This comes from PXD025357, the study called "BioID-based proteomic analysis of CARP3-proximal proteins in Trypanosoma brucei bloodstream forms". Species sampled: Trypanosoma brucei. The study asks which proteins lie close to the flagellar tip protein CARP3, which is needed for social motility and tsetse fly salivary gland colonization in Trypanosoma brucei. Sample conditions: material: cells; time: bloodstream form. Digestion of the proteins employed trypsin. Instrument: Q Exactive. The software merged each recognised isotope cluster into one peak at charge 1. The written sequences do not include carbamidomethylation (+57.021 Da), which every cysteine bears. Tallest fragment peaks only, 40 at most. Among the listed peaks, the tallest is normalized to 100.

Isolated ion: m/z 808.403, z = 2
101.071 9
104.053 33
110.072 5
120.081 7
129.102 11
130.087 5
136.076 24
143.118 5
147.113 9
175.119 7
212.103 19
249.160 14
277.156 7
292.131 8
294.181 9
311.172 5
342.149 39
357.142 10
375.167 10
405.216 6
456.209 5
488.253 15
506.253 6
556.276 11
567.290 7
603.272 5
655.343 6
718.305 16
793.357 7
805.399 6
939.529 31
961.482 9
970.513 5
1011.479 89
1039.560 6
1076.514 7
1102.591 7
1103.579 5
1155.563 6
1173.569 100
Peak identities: y1 147.113 | y2 294.181 | y4 556.276 | y5 655.343 | y9 1011.479 | b2 277.156 | b3 405.216 | b4 506.253 | y1-H2O 129.102 | y1-NH3 130.087 | b4-H2O 488.253 | a2 249.160 | int. PSGD 357.142 | int. PSGDV 456.209 | Q immonium 101.071 | F immonium 120.081 | Y immonium 136.076
Peptide call: LYQTVPSGDVFDFK
Probability: 99%
Elemental formula: C76H110N16O23; Share of listed intensity explained: 41%; Source protein: Proteasome subunit alpha type (Tb10.70.0850, Q38B02); Protein positions: 145-158; Taxon: Trypanosoma brucei; Observed mass: 1614.791 Da; Residues whose order the peaks leave open: L1-Y2, P6-D9, F11-D12